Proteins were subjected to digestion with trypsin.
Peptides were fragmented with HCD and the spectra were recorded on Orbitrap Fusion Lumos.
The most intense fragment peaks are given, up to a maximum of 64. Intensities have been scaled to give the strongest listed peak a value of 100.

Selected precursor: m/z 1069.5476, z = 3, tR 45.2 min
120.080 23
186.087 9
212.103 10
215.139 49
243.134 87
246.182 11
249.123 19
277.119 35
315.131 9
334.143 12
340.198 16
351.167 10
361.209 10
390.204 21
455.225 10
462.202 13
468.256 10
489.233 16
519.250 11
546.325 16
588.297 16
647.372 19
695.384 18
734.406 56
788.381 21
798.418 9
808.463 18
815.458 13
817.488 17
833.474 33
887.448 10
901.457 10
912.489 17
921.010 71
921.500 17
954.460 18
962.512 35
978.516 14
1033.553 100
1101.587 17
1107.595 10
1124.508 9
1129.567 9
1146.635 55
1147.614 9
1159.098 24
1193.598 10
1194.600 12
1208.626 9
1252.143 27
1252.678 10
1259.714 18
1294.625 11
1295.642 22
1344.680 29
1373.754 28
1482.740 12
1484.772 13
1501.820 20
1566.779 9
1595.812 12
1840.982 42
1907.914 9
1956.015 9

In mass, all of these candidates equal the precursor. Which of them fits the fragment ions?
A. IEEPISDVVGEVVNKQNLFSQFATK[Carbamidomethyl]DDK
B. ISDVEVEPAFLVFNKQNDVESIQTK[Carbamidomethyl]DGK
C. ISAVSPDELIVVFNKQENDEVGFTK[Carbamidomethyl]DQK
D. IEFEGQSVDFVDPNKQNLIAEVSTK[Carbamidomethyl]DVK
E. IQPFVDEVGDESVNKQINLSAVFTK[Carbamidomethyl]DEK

Choose D, IEFEGQSVDFVDPNKQNLIAEVSTK[Carbamidomethyl]DVK. The counts of b and y ions that match are 2 for A, 2 for B, 2 for C, 26 for D and 0 for E.

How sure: 0.90
Peak assignments:
120.080  imm. F
186.087  internal GQ
212.103  internal PN
215.139  a_2
243.134  b_2
246.182  y_2
249.123  internal EF-CO
277.119  internal EF
315.131  internal EGQ
340.198  internal PNK
361.209  y_3
390.204  b_3
455.225  internal DPNK
468.256  internal PNKQ
519.250  b_4
546.325  y_4
647.372  y_5
695.384  internal PNKQNL
734.406  y_6
815.458  y_14++
833.474  y_7
912.489  y_16-NH3++
921.010  y_16++
962.512  y_8
978.516  y_17++
1033.553  y_9
1101.587  y_19++
1146.635  y_10
1159.098  y_20++
1208.626  y_21++
1252.143  y_22++
1259.714  y_11
1344.680  y_24++
1373.754  y_12
1482.740  y_26++
1484.772  y_13-NH3
1501.820  y_13
1840.982  y_16
1956.015  y_17